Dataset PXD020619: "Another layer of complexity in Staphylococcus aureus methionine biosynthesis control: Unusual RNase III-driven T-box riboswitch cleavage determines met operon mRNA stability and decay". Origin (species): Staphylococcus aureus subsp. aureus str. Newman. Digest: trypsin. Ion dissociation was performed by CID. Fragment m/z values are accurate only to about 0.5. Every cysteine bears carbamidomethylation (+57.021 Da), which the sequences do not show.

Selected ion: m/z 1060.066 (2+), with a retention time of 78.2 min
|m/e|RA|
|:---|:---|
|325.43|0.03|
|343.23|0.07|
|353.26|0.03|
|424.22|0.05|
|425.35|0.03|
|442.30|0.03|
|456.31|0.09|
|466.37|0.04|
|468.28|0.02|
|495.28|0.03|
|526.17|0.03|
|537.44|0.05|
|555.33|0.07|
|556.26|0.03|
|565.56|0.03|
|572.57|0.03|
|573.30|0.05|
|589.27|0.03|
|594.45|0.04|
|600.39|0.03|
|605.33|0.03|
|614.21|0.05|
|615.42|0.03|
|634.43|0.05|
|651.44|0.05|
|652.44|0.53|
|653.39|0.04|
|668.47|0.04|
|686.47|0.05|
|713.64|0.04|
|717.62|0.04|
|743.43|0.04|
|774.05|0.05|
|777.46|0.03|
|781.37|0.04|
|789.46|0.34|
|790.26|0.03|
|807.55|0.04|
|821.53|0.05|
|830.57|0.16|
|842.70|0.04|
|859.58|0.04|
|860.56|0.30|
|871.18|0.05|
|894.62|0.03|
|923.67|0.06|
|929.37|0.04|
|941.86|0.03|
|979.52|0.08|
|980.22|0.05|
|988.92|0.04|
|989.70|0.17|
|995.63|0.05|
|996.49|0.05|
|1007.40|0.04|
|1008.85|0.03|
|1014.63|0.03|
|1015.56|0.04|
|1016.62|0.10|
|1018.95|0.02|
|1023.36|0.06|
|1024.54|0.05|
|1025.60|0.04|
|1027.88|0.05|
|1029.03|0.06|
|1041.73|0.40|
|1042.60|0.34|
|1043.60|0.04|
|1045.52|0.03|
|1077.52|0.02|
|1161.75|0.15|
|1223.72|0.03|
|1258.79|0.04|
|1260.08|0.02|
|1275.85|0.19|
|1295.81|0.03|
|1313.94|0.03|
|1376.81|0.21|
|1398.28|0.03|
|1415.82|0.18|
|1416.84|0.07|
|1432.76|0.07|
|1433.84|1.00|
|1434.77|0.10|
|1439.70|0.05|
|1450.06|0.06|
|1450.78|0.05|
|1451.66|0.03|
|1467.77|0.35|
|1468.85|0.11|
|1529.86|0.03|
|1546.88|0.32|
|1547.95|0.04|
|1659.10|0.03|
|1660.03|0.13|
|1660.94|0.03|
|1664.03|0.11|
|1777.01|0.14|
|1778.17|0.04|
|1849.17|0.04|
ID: AAMSVLIGTNTAEAHPVIASR(+10)
Chance of being right: 0.99
Modifications: a heavy SILAC label on R21
Calculated monoisotopic mass: 2118.1131 Da
Cleavages seen: 13 of 20
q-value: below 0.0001
Taxon: Staphylococcus aureus
Residues whose order the peaks leave open: A1-M3, S4-V5, T11-A12, P16-V17, A19-R21
Matched peaks:
- 1433.84: y14
- 652.44: y6
- 1467.77: b15
- 789.46: y7
- 1546.88: y15
- 860.56: y8
- 1376.81: y13
- 1275.85: y12
- 1415.82: y14-H2O
- 989.70: y9
- 830.57: y16(2+)
- 1161.75: y11
- 1777.01: b18
- 1660.03: y16
- 1664.03: b17
- 1468.85: b15 isotope
- 1434.77: y14 isotope
- 456.31: y4
- 923.67: y18(2+)
- 537.44: y5-H2O
- 634.43: y6-H2O
- 573.30: b6
- 1450.78: b15-NH3
- 686.47: b7
- 668.47: b7-H2O
- 653.39: y6 isotope
- 743.43: b8
- 1778.17: b18 isotope
- 1258.79: y12-NH3
- 790.26: y7 isotope
- 1660.94: y16 isotope
- 442.30: b5-H2O
- 1451.66: b15-NH3 isotope
- 1529.86: y15-NH3